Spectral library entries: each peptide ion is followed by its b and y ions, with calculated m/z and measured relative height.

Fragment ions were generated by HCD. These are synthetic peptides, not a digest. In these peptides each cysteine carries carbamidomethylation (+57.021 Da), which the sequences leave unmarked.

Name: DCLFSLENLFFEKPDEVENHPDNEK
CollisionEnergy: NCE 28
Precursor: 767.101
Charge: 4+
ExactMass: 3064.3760
moz: [147.1128,276.0649,370.1721,389.1489,390.1983,427.1936,491.7149,536.2173,541.2491,602.2780,605.7704,609.6112,623.2494,658.6340,696.3287,711.8102,734.3430,736.3334,739.3369,775.8577,777.3572,815.0519,840.3790,844.0626,853.3799,893.0854,913.9132,930.7801,982.4225,987.4474,1043.9895,1092.5031,1101.0109,1165.5322,1222.0742,1265.5902,1422.6132]
intensity: [0.041,1.000,0.022,0.426,0.058,0.050,0.030,0.067,0.046,0.179,0.040,0.019,0.023,0.041,0.026,0.153,0.083,0.020,0.037,0.103,0.227,0.237,0.072,0.709,0.035,0.784,0.191,0.210,0.036,0.305,0.082,0.020,0.139,0.105,0.038,0.095,0.033]
ion: ["y1","b2","y6^2","b3","y3","y7^2","y8^2","b4","y9^2","y5","y10^2","y15^3","b5","y16^3","y17^3","y12^2","y18^3","b6","y6","y13^2","y19^3","y20^3","y14^2","y21^3","y7","y22^3","y15^2","y23^3","y8","y16^2","y17^2","b9","y18^2","y19^2","y20^2","y21^2","y12"]

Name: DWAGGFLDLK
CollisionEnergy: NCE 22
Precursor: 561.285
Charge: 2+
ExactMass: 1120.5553
moz: [147.1128,260.1969,302.1135,373.1506,375.2238,410.7318,430.1721,487.1936,488.3079,503.7715,634.2620,635.3763,692.3978,747.3461,749.4192,820.4564,862.3730,975.4570]
intensity: [0.027,0.047,0.726,0.196,0.043,0.009,0.051,0.017,0.033,0.033,0.017,0.030,0.094,0.017,0.594,1.000,0.016,0.015]
ion: ["y1","y2","b2","b3","y3","y8^2","b4","b5","y4","y9^2","b6","y5","y6","b7","y7","y8","b8","b9"]

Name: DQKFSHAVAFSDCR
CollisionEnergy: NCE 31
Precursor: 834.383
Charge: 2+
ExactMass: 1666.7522
moz: [175.1190,244.0928,335.1496,372.1878,450.1765,519.2562,531.7429,537.2086,575.2589,606.2882,648.7932,684.2770,712.8406,743.3471,747.3275,755.3141,776.8699,814.3842,854.3825,913.4526,925.4196,984.4897,1062.4785,1149.5106,1218.5902,1296.5790,1333.6172,1424.6740,1493.6478]
intensity: [0.067,0.193,1.000,0.067,0.032,0.250,0.043,0.128,0.032,0.102,0.087,0.188,0.320,0.150,0.012,0.449,0.294,0.179,0.415,0.171,0.524,0.094,0.426,0.599,0.038,0.434,0.210,0.052,0.014]
ion: ["y1","b2","y2","b3","y3","b4","y9^2","y4","y10^2","b5","y11^2","y5","y12^2","b6","b13^2","y6","y13^2","b7","y7","b8","y8","b9","y9","y10","b11","y11","b12","y12","b13"]

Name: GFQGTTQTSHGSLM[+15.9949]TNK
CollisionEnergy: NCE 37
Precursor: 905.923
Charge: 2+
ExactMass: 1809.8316
moz: [147.1128,205.0972,261.1557,333.1557,362.2034,390.1772,491.2249,509.2388,546.2611,592.2725,610.2904,622.3229,660.8143,709.3549,711.3381,739.8488,766.3763,877.4124,903.4353,990.4673,1045.4697,1091.5150,1102.4912,1189.5232,1219.5736,1302.6073,1320.6212,1478.6904]
intensity: [0.514,1.000,0.933,0.454,0.880,0.396,0.201,0.405,0.122,0.101,0.045,0.191,0.076,0.160,0.182,0.054,0.699,0.072,0.359,0.385,0.145,0.319,0.086,0.111,0.071,0.178,0.097,0.086]
ion: ["y1","b2","y2","b3","y3","b4","b5","y4","y10^2","b6","y11^2","y5","y12^2","y6","y13^2","y14^2","y7","y16^2","y8","y9","b10","y10","b11","b12","y11","b13","y12","y14"]

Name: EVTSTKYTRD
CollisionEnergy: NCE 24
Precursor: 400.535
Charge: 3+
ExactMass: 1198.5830
moz: [134.0448,229.1183,290.1459,341.6796,391.1936,392.2034,435.7194,455.7295,486.2433,535.7775,554.2569,682.3519,783.3995]
intensity: [0.060,0.015,0.014,0.093,0.111,0.214,0.752,0.018,1.000,0.053,0.262,0.051,0.035]
ion: ["y1","b2","y2","y5^2","y3","y6^2","y7^2","b8^2","y8^2","y9^2","y4","y5","y6"]

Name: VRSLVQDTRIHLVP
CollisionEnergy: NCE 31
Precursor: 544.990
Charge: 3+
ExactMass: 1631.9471
moz: [116.0706,215.1390,256.1768,342.2136,343.2088,456.2929,528.3015,555.3613,584.8435,645.8801,653.3729,689.3961,709.9150,759.4492,798.4468]
intensity: [0.362,0.050,0.006,0.004,0.004,0.009,0.033,0.013,0.110,0.016,1.000,0.004,0.544,0.429,0.143]
ion: ["y1","y2","b2","b6^2","b3","b4","b9^2","b5","b10^2","y11^2","b11^2","y12^2","b12^2","b13^2","b7"]

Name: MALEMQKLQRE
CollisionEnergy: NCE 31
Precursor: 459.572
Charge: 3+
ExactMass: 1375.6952
moz: [148.0604,203.0849,273.1557,304.1616,316.1689,337.2032,401.2325,432.2201,445.2115,466.7527,531.2740,545.3042,587.8161,615.3283,623.3347,673.3992,801.4577,932.4982,1061.5408]
intensity: [0.124,0.270,0.009,0.101,0.034,0.035,0.037,0.231,0.026,0.373,0.412,0.396,0.749,0.043,1.000,0.319,0.193,0.206,0.107]
ion: ["y1","b2","y4^2","y2","b3","y5^2","y6^2","y3","b4","y7^2","y8^2","y4","y9^2","b10^2","y10^2","y5","y6","y7","y8"]